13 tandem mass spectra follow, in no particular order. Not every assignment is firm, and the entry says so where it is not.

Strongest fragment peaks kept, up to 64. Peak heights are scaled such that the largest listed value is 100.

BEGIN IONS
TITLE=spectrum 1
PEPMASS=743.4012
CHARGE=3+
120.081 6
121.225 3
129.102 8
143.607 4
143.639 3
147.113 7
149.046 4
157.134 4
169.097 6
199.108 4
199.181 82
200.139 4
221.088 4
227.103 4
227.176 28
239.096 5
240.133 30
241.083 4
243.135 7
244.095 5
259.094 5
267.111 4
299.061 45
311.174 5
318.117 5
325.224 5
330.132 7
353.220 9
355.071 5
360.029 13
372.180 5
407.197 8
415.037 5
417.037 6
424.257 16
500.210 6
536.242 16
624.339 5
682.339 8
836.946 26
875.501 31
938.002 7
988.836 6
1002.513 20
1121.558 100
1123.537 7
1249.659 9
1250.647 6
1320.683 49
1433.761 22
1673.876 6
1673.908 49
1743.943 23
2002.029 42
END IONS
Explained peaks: 147.113: y1 +K, 407.197: y3 +ME, 536.242: y4 +E, 1121.558: y9, 1249.659: y10 +K, 1320.683: y11 +A, 1433.761: y12 +I, 836.946: y15 2+ +PAA, 1743.943: y16 +A, 2002.029: y18 +EE, 227.176: b2 +II, 129.102: y1-H2O, 199.181: a2, 169.097: AP internal, 199.108: PE-CO internal, 200.139: AK internal, 227.103: PE internal, 240.133: APA internal, 241.083: EE-H2O internal, 243.135: IE internal, 259.094: EE internal, 311.174: APAA internal, 330.132: EEA internal, 353.220: PAAI internal, 372.180: IEE internal, 424.257: PAAIA internal, 120.081: imm. F
Match: IIEEAPAAIAKPEVFIEMEK (prob. 99%)
Molecular formula: C102H166N22O31S

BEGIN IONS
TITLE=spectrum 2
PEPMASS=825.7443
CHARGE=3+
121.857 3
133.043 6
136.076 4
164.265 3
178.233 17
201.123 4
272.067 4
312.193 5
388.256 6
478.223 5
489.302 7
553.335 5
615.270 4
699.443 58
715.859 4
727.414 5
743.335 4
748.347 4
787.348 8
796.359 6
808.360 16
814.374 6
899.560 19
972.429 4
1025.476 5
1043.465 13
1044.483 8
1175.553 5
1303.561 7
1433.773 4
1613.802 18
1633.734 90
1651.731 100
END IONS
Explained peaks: 388.256: y3 +LQK, 489.302: y4 +T, 699.443: y6 +PI, 899.560: y8 +SI, 615.270: b5, 743.335: b6 +Q, 814.374: b7 +A, 972.429: b9 +GT, 1043.465: b10 +A, 1303.561: b12 +ME, 1044.483: b19 2+, 796.359: b7-H2O, 1025.476: b10-H2O, 312.193: PIT internal, 553.335: PITLQ internal, 133.043: imm. C(cam)
Match: MAFQHQAGTAMEC(cam)LSIPITLQK (prob. 90%)
Molecular formula: C107H175N29O32S3

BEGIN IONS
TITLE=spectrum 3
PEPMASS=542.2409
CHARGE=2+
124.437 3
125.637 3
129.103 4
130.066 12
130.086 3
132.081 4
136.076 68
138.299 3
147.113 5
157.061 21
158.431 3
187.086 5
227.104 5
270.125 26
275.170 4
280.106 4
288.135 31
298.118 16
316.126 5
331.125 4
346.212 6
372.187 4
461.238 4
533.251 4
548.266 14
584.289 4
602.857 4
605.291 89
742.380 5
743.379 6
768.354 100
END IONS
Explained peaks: 147.113: y1 +K, 275.170: y2 +Q, 346.212: y3 +A, 461.238: y4 +D, 548.266: y5 +S, 605.291: y6 +G, 768.354: y7 +Y, 316.126: b2 +EW, 129.103: y1-H2O, 130.086: y1-NH3, 298.118: b2-H2O, 288.135: a2, 331.125: GSDA internal, 136.076: imm. Y
Match: EWYGSDAQK (prob. 99%)
Molecular formula: C48H66N12O17

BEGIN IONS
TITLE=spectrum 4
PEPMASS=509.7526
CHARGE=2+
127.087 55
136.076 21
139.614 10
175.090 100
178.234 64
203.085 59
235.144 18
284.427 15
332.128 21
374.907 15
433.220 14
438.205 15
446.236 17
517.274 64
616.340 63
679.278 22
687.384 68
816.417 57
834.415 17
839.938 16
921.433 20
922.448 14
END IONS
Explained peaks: 446.236: y4, 517.274: y5 +A, 616.340: y6 +V, 687.384: y7 +A, 816.417: y8 +E, 203.085: b2 +AM, 332.128: b3 +E, 175.090: a2
Match: AMEAVANQGK (prob. 99%)
Molecular formula: C41H71N13O15S

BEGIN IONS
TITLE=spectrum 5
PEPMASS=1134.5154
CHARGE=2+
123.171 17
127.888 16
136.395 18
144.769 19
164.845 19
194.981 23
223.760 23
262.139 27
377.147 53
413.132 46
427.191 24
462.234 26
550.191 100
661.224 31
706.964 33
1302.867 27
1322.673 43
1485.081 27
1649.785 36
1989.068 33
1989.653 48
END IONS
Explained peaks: 262.139: y2 +DK, 1649.785: y14, 377.147: b4
Match: DGGFLEEDEGRLIM(ox)WGNADK (prob. 60%)

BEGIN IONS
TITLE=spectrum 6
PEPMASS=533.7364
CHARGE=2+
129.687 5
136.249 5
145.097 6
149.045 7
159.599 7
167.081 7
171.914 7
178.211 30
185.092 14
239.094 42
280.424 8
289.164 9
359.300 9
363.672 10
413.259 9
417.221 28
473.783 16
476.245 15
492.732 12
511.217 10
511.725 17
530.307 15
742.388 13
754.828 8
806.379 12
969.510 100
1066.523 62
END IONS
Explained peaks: 289.164: y2 +NR, 417.221: y3 +Q, 530.307: y4 +L, 806.379: y6 +EM(ox), 742.388: y6-CH4SO
Match: EMEM(ox)LQNR (prob. 90%)
Molecular formula: C41H71N13O16S2

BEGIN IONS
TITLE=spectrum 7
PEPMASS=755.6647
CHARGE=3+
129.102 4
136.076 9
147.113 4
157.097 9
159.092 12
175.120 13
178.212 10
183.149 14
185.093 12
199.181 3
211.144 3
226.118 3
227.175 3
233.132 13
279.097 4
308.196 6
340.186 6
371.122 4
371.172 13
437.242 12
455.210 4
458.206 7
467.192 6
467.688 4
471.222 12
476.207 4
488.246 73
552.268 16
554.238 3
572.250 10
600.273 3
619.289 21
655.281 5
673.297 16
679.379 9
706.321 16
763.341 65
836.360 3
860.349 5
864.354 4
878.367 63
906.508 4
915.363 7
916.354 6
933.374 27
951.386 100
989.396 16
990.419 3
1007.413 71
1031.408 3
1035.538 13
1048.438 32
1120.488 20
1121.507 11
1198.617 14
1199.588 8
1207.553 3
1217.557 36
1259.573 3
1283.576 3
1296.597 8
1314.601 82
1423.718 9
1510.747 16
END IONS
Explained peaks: 175.120: y1 +R, 488.246: y4 +PSE, 619.289: y5 +M, 706.321: y6 +S, 763.341: y7 +G, 878.367: y8 +D, 1007.413: y9 +E, 1120.488: y10 +L, 1217.557: y11 +P, 1314.601: y12 +P, 185.093: b2 +SP, 371.172: b3 +W, 458.206: b4 +S, 572.250: b5 +N, 673.297: b6 +T, 836.360: b7 +Y, 951.386: b8 +D, 1048.438: b9 +P, 471.222: y4-NH3, 989.396: y9-H2O, 600.273: y11-H2O 2+, 1296.597: y12-H2O, 554.238: b5-H2O, 655.281: b6-H2O, 933.374: b8-H2O, 1031.408: b9-NH3, 157.097: a2, 183.149: PL-CO internal, 211.144: PL internal, 279.097: YD internal, 308.196: PPL internal, 340.186: PLE internal, 437.242: PPLE internal, 552.268: PPLED internal, 136.076: imm. Y, 159.092: imm. W
Match: SPWSNTYDPPLEDGSMPSER (prob. 99%)
Molecular formula: C97H141N25O36S

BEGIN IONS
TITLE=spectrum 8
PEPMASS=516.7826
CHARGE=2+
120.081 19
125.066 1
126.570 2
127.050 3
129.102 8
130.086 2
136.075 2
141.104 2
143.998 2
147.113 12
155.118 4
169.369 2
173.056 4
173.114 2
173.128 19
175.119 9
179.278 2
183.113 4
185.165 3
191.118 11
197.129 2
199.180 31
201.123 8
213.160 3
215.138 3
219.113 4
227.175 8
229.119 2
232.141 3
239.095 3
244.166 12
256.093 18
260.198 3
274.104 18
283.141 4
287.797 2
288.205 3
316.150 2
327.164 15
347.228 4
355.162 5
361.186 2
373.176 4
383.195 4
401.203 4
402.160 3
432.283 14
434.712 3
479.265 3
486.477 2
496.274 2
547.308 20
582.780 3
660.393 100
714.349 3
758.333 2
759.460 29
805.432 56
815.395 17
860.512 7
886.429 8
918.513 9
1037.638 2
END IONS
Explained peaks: 147.113: y1 +K, 260.198: y2 +L, 432.283: y4 +AT, 547.308: y5 +D, 660.393: y6 +I, 759.460: y7 +V, 860.512: y8 +T, 173.056: b2 +GD, 274.104: b3 +T, 373.176: b4 +V, 129.102: y1-H2O, 130.086: y1-NH3, 479.265: y9-H2O 2+, 256.093: b3-H2O, 355.162: b4-H2O, 173.128: TV-CO internal, 183.113: TV-H2O internal, 185.165: VI-CO internal, 197.129: TL-H2O internal, 201.123: TV internal, 213.160: VI internal, 215.138: TL internal, 229.119: ID internal, 316.150: DTV internal, 401.203: IDAT internal
Match: GDTVIDATLK (prob. 99%)
Molecular formula: C44H77N11O17

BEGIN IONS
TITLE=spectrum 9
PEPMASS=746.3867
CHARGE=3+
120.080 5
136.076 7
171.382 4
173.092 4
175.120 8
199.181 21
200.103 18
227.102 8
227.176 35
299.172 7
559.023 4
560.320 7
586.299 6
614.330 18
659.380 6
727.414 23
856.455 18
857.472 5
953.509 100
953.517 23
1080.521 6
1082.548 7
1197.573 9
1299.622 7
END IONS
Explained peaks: 175.120: y1 +R, 614.330: y4 +YYL, 727.414: y5 +L, 856.455: y6 +E, 953.509: y7 +P, 1082.548: y8 +E, 1197.573: y9 +D, 227.176: b2 +IL, 199.181: a2, 227.102: EP internal, 136.076: imm. Y
Match: ILIQTNQQTDEPELYYLR (prob. 90%)
Molecular formula: C100H157N25O33

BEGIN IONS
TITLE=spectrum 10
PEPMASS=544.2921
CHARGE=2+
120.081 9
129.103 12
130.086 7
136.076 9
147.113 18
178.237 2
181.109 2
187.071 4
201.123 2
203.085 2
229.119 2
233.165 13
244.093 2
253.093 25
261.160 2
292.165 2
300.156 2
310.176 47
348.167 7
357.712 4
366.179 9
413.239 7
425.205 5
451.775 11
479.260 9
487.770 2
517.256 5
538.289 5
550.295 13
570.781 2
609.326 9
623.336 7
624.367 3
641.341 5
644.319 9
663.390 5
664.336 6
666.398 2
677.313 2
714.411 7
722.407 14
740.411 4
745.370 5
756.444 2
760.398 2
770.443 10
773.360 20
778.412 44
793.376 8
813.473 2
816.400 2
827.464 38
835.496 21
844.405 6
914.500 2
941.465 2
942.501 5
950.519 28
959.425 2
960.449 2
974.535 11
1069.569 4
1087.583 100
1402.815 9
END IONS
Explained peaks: 147.113: y1 +K, 310.176: y2 +Y, 425.205: y3 +D, 538.289: y4 +L, 609.326: y5 +A, 722.407: y6 +L, 835.496: y7 +L, 950.519: y8 +D, 253.093: b2 +HD, 366.179: b3 +L, 479.260: b4 +L, 550.295: b5 +A, 663.390: b6 +L, 778.412: b7 +D, 941.465: b8 +Y, 129.103: y1-H2O, 130.086: y1-NH3, 292.165: y2-H2O, 348.167: b3-H2O, 760.398: b7-H2O, 1087.583: precursor, 201.123: DL-CO internal, 229.119: DL internal, 300.156: ALD internal, 413.239: DLLA internal, 136.076: imm. Y
Match: HDLLALDYK (prob. 99%)
Molecular formula: C50H78N12O15

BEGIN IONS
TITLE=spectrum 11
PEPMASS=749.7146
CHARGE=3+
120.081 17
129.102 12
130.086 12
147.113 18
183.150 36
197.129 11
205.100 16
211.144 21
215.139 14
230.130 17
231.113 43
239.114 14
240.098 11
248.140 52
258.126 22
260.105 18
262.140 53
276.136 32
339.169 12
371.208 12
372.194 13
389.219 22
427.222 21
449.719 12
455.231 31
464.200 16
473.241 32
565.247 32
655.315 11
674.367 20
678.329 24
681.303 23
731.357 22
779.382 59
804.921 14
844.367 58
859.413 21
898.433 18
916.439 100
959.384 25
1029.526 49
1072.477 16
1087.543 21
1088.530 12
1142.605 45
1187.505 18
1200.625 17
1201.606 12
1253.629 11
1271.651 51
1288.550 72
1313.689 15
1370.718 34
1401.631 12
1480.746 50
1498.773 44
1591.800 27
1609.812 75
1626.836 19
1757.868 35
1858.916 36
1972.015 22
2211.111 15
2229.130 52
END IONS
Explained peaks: 147.113: y1 +K, 262.140: y2 +D, 464.200: y4 +SD, 565.247: y5 +T, 678.329: y6 +L, 779.382: y7 +T, 916.439: y8 +H, 1029.526: y9 +L, 1142.605: y10 +L, 1271.651: y11 +E, 1370.718: y12 +V, 1498.773: y13 +Q, 1626.836: y14 +Q, 1757.868: y15 +M, 1858.916: y16 +T, 1972.015: y17 +L, 276.136: b2 +QF, 389.219: b3 +L, 129.102: y1-H2O, 130.086: y1-NH3, 898.433: y8-H2O, 449.719: y8-H2O 2+, 1253.629: y11-H2O, 1609.812: y14-NH3, 804.921: y14-H2O 2+, 258.126: b2-H2O, 371.208: b3-H2O, 372.194: b3-NH3, 473.241: b4-NH3, 731.357: b6-H2O, 859.413: b7-H2O, 1200.625: b10-H2O, 1201.606: b10-NH3, 1313.689: b11-H2O, 248.140: a2, 197.129: LT-H2O internal, 215.139: LT internal, 239.114: HT internal, 260.105: MQ internal, 120.081: imm. F
Match: QFLTMQQVELLHTLTSDDK (prob. 99%)
Molecular formula: C98H159N25O33S

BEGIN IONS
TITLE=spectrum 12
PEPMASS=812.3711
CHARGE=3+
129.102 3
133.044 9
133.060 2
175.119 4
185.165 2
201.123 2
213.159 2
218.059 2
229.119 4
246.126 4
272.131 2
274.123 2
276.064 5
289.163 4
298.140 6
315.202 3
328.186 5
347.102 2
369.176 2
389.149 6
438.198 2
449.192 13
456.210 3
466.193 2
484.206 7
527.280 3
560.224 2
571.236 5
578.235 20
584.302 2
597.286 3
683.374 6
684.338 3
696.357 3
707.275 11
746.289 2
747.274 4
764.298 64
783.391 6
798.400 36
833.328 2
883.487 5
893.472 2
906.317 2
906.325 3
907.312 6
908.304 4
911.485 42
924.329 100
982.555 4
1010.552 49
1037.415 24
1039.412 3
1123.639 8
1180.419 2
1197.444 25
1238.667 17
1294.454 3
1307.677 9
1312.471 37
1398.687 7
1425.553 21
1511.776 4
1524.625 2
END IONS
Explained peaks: 175.119: y1 +R, 289.163: y2 +N, 449.192: y3 +C(cam), 578.235: y4 +E, 707.275: y5 +E, 764.298: y6 +G, 924.329: y7 +C(cam), 1037.415: y8 +L, 1197.444: y9 +C(cam), 1312.471: y10 +D, 1425.553: y11 +L, 1524.625: y12 +V, 315.202: b3 +KVS, 527.280: b5 +PD, 584.302: b6 +G, 683.374: b7 +V, 798.400: b8 +D, 911.485: b9 +I, 1010.552: b10 +V, 1123.639: b11 +L, 1238.667: b12 +D, 1398.687: b13 +C(cam), 1511.776: b14 +L, 560.224: y4-H2O, 746.289: y6-H2O, 747.274: y6-NH3, 906.317: y7-H2O, 1180.419: y9-NH3, 1294.454: y10-H2O, 893.472: b9-H2O, 883.487: a9, 982.555: a10, 185.165: IV-CO internal, 201.123: DI-CO internal, 213.159: IV internal, 218.059: C(cam)G internal, 229.119: DI internal, 246.126: C(cam)L-CO internal, 274.123: C(cam)L internal, 276.064: DC(cam) internal, 328.186: VDI internal, 347.102: C(cam)GE internal, 369.176: PDGV internal, 389.149: LDC(cam) internal, 484.206: PDGVD internal, 597.286: PDGVDI internal, 133.044: imm. C(cam)
Match: KVSPDGVDIVLDC(cam)LC(cam)GEEC(cam)NR (prob. 99%)
Molecular formula: C98H163N29O37S3

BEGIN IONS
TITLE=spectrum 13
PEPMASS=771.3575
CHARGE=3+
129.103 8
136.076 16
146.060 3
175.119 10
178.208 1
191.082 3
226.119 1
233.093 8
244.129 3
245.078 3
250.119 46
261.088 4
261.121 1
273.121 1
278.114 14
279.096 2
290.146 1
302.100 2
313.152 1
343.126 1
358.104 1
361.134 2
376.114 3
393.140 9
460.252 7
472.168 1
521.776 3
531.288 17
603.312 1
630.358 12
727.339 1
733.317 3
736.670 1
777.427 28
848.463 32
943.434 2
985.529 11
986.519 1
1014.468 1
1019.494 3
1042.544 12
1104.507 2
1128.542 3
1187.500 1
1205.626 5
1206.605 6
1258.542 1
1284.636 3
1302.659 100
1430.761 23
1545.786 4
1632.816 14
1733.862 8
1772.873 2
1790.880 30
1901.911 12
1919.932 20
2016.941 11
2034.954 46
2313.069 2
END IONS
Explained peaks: 175.119: y1 +R, 290.146: y2 +D, 460.252: y4 +GI, 531.288: y5 +A, 630.358: y6 +V, 777.427: y7 +F, 848.463: y8 +A, 985.529: y9 +H, 1042.544: y10 +G, 521.776: y10 2+, 603.312: y11 2+ +Y, 1302.659: y12 +P, 1430.761: y13 +K, 1545.786: y14 +D, 1632.816: y15 +S, 1733.862: y16 +T, 1790.880: y17 +G, 1919.932: y18 +E, 2034.954: y19 +D, 278.114: b2 +NY, 393.140: b3 +D, 273.121: y2-NH3, 1772.873: y17-H2O, 1901.911: y18-H2O, 2016.941: y19-H2O, 261.088: b2-NH3, 376.114: b3-NH3, 250.119: a2, 244.129: DK internal, 245.078: DE internal, 279.096: YD internal, 302.100: DEG internal, 361.134: GTSD internal, 136.076: imm. Y
Match: NYDEGTSDKPYGHAFVAGIDR (prob. 99%)
Molecular formula: C101H146N28O35

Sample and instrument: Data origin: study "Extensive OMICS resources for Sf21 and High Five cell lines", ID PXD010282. The study's record names Spodoptera frugiperda and Trichoplusia ni. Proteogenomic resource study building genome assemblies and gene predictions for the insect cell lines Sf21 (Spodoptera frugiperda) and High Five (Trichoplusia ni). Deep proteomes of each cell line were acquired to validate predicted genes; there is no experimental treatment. The peptides result from digestion with trypsin. Note that fragments of known charge are reported as if singly charged.